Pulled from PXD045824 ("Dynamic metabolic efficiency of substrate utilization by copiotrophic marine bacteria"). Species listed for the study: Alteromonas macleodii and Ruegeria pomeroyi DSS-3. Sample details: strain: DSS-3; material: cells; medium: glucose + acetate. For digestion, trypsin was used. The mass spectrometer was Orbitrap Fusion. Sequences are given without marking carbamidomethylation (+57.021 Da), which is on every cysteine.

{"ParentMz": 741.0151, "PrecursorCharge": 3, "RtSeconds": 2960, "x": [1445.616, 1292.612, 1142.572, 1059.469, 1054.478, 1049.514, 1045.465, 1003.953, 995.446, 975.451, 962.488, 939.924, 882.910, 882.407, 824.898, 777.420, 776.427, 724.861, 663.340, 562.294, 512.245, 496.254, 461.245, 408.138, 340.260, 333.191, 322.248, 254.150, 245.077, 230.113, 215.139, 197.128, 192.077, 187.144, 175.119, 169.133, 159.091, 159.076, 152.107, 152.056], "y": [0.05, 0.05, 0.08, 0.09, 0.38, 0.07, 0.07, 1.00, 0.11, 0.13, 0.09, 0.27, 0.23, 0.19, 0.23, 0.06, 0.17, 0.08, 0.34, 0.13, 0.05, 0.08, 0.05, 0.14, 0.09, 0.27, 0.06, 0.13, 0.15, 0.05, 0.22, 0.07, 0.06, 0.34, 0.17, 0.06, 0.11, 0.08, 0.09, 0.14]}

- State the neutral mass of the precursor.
  2220.023 Da = 3 × (m/z − 1.00728).

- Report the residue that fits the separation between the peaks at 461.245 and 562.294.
  The interval measures 101.049 and matches threonine (T), residue mass 101.048.

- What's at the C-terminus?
  The residue is arginine (R).

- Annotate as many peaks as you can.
  175.119,y(1)
333.191,y(3)
461.245,y(4)
562.294,y(5)
663.340,y(6)
776.427,y(7)
962.488,y(9)
1049.514,y(10)
1292.612,y(13)
724.861,y(14)++
824.898,y(16)++
882.407,y(17)++
939.924,y(18)++
975.451,y(19)++
1003.953,y(20)++
1054.478,y(21)++
215.139,b(2)
1445.616,b(15)
995.446,y(20)-NH3++
1045.465,y(21)-H2O++
197.128,b(2)-H2O
254.150,b(3)-H2O
187.144,a(2)
159.076,internal TG
230.113,internal TQ
882.910,y(17)++ M+1

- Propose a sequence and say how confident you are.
  LTGADDAERGGESGEITTQSAR
ID confidence: 0.99

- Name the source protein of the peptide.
  Lipoprotein (SPO1331, Q5LTT1, Ruegeria pomeroyi), residues 341 to 362.